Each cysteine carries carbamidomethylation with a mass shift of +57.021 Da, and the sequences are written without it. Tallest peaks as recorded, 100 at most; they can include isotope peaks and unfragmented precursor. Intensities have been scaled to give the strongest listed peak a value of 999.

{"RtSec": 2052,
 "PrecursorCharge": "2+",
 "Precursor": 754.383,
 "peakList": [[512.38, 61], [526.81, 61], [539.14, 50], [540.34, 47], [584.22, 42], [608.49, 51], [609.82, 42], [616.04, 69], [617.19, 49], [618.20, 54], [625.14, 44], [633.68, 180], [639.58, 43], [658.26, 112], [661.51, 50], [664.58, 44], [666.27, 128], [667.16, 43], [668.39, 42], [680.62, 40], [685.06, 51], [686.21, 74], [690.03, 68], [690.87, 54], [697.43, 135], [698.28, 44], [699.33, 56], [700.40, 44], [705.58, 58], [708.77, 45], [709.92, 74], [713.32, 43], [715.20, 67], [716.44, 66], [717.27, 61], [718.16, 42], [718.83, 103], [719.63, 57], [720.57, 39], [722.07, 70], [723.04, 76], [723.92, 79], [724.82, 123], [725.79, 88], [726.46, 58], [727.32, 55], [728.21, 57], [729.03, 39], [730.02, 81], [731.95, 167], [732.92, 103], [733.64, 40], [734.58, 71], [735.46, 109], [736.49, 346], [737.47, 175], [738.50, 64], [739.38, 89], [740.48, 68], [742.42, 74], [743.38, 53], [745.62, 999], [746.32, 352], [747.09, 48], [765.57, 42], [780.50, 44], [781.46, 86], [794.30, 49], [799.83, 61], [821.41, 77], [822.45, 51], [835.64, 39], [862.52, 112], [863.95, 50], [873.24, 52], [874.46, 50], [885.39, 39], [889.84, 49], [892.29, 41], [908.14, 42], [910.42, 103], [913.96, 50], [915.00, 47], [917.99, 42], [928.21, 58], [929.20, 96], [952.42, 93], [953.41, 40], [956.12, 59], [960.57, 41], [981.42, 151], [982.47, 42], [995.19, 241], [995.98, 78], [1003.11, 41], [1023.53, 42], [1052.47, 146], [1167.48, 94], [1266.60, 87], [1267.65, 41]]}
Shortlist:
1. QIQDAMGFKVNEK, highly likely
Calculated mass: 1506.7501 Da; Share of listed intensity explained: 21%; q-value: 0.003; Protein match: Plasminogen activator inhibitor 1 (Serpine1, P22777); Taxon: Mus musculus; Neutral mass: 1506.751 Da
Assigned peaks: precursor-H2O^2 at 745.62 | precursor-NH3^2 at 746.32 | y(7) at 821.41 | y(7) 13C at 822.45 | y(8) at 952.42 | y(8) 13C at 953.41 | y(9) at 1023.53 | y(11) at 1266.60 | y(11) 13C at 1267.65

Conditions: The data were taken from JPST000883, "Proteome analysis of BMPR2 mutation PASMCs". The sample was prepared from Mus musculus. Sample conditions: material: pulmonary artery smooth muscle cells; treatment: hypoxia. The digest was prepared with trypsin. The data come from Orbitrap Fusion ETD. Fragment tolerance: 0.5 m/z.